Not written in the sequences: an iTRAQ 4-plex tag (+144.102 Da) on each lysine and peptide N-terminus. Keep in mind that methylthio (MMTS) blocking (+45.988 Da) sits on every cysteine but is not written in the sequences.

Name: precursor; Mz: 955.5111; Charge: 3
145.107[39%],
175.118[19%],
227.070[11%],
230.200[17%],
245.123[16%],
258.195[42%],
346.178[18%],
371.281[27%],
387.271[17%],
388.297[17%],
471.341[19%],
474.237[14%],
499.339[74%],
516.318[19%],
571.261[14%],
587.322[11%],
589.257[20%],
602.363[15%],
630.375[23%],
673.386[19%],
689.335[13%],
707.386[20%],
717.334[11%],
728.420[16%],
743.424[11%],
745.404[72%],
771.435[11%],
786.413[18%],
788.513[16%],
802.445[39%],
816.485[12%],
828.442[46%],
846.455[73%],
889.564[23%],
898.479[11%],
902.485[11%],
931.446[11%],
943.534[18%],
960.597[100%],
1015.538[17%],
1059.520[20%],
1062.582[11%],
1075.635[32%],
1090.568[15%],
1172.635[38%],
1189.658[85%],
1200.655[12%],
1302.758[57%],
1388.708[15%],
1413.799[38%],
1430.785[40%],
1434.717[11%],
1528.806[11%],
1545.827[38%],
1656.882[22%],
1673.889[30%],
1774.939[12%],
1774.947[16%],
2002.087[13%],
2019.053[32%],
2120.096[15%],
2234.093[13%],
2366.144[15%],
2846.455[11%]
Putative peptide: ILQMDTPFTQDQINDATKEVIR - 99%
Modified residues: only the fixed ones
Elemental formula: C119[13C]6H206N32[15N]2O40S
Matched intensity: 72%
Cleavages seen: 19 of 21
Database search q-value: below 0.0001
Precursor neutral mass: 2863.511 Da
Peak annotations:
y1	175.118
a1	230.200
b1	258.195
internal TPF	346.178
b2	371.281
y3	387.271
a3	471.341
internal PFTQ	474.237
b3	499.339
y4	516.318
internal TKEV	602.363
b4	630.375
y11-NH3 2+	707.386
b5	745.404
y5	788.513
b6-H2O	828.442
b6	846.455
y6	889.564
y7	960.597
a8	1062.582
y8	1075.635
b8	1090.568
y9-NH3	1172.635
y9	1189.658
y10	1302.758
y11-NH3	1413.799
y11	1430.785
b11	1434.717
y12-NH3	1528.806
y12	1545.827
y13-NH3	1656.882
y13	1673.889
y14	1774.939
y16	2019.053
y17	2120.096
y19	2366.144

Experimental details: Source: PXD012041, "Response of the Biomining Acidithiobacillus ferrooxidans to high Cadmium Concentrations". Sample organism: Acidithiobacillus ferrooxidans ATCC 53993. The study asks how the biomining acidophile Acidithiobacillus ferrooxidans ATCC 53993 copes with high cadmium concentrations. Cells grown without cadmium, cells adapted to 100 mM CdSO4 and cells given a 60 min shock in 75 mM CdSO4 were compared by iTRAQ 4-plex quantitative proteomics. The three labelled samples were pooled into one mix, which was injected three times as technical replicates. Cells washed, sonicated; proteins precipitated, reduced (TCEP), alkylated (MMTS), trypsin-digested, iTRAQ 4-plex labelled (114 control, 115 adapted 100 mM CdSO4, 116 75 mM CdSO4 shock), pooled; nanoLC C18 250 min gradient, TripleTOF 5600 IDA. Proteolysis was carried out with trypsin. Instrument: TripleTOF 5600.